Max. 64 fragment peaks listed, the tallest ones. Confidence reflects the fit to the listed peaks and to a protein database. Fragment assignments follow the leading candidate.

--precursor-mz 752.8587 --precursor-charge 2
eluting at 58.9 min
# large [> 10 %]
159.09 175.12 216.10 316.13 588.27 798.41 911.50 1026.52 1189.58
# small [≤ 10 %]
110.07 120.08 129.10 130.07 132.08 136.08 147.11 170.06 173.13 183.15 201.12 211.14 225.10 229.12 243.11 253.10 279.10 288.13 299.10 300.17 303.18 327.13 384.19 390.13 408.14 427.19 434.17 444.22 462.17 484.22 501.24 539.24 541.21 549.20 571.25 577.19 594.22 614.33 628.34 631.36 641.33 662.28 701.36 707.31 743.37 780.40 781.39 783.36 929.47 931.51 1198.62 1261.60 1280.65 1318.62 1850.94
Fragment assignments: 136.08: immonium Y, 159.09: immonium W, 173.13: internal-IS-CO, 175.12: y1+, 183.15: internal-LP-CO, 201.12: internal-IS, 211.14: internal-LP, 229.12: internal-DL, 279.10: internal-YD, 288.13: a2+, 316.13: b2+, 327.13: internal-GPGD, 390.13: internal-EYD-H2O, 408.14: internal-EYD, 427.19: y4-NH3+, 444.22: y4+, 484.22: y5-NH3+, 501.24: y5+, 571.25: y6-NH3+, 588.27: y6+, 594.22: b4+, 701.36: y7+, 707.31: b5+, 780.40: y8-H2O+, 781.39: y8-NH3+, 798.41: y8+, 911.50: y9+, 1026.52: y10+, 1189.58: y11+, 1318.62: y12+
Best candidate: WEYDLPISGPGDR
Confidence: almost certain, 99%
Modifications: none
Calculated monoisotopic mass: 1503.6994 Da
Intensity explained: 71%
Bond coverage: 10 of 12
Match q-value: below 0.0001
Source protein: Hemicentin-1 (A0A5K4FDL1)
Species: Schistosoma mansoni

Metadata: Sample: Schistosoma mansoni. Protease: trypsin.